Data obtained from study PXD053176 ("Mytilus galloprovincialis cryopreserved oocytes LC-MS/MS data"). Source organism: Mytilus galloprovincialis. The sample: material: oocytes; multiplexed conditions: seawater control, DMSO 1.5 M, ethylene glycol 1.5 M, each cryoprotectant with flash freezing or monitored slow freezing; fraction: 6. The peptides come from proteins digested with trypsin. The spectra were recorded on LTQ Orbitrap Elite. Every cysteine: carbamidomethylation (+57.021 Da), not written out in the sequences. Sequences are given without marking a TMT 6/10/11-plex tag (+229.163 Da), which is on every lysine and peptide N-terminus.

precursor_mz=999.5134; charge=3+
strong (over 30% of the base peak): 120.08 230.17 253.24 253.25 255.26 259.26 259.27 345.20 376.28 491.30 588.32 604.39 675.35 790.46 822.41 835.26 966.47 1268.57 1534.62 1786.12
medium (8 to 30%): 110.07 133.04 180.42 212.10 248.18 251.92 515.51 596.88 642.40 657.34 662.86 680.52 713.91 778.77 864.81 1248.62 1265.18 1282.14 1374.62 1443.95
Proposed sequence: N[Deamidated]TAASFSGAACTVNPTLQNAWLDK
Match confidence: 0.90
Chemical formula: C125[13C]8H208N32[15N]2O42S
Calculated monoisotopic mass: 2995.5115 Da
Precursor mass error: +2.3 ppm
Backbone bonds with an ion: 10 of 23
Protein: Tetraspanin-18 (MGAL_10B049600, A0A8B6H2G9)
Residues the ladder does not order: T2-A4, S7-G8, A9-C11, T12-A20
Marked peaks: 230.17 (tag ion), 675.35 (b5), 588.32 (b4), 345.20 (b1), 120.08 (imm F), 376.28 (y1), 790.46 (y4), 491.30 (y2), 822.41 (b6), 966.47 (b8), 1268.57 (b11), 604.39 (y3), 133.04 (imm C(cam)), 657.34 (b5-H2O)